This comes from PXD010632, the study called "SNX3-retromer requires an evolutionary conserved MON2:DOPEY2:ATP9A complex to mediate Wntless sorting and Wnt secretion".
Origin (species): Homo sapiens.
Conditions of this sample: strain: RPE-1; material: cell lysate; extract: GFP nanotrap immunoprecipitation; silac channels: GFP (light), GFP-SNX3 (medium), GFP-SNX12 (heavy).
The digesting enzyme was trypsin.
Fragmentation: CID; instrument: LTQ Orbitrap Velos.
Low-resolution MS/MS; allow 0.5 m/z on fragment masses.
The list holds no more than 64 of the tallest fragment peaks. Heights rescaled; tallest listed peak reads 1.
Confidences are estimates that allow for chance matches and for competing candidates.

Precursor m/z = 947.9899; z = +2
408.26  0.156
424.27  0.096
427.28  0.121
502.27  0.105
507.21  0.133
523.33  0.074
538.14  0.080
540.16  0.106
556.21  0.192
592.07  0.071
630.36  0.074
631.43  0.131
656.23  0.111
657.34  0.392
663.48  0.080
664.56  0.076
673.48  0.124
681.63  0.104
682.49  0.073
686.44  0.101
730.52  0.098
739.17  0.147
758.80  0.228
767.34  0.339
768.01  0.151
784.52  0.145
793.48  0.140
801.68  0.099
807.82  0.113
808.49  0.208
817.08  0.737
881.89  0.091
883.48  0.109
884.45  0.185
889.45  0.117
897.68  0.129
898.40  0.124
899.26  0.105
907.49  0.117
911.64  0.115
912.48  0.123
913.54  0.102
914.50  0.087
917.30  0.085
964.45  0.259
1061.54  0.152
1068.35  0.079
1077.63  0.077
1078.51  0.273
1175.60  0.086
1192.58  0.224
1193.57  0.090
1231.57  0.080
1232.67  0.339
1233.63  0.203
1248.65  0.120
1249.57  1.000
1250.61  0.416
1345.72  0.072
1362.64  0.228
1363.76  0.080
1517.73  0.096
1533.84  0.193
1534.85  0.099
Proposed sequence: VYVGNLGNNGNK[+8.0142]TELER[+10.0083], probability 99%
Modified residues: a heavy SILAC label on K12 and a heavy SILAC label on R17
Formula: C67[13C]12H129N19[15N]6O28
Precursor error: -0.6 ppm
Bond coverage: 13 of 16
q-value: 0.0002
Protein match: Serine/arginine-rich splicing factor 3 (SRSF3, P84103)
Location: 12-28
Order not fixed by the main ion series: G4-N5, L15-R17
Matched peaks:
- 427.28: y3
- 556.21: y4
- 657.34: y5
- 767.34: y14 2+
- 793.48: y6
- 817.08: y15 2+
- 889.45: y7-H2O or y16-H2O 2+
- 898.40: y16 2+
- 907.49: y7
- 964.45: y8
- 1078.51: y9
- 1192.58: y10
- 1193.57: y10 iso1
- 1231.57: y11-H2O
- 1249.57: y11
- 1250.61: y11 iso1
- 1345.72: y12-NH3
- 1362.64: y12
- 1363.76: y12 iso1
- 1533.84: y14
- 1534.85: y14 iso1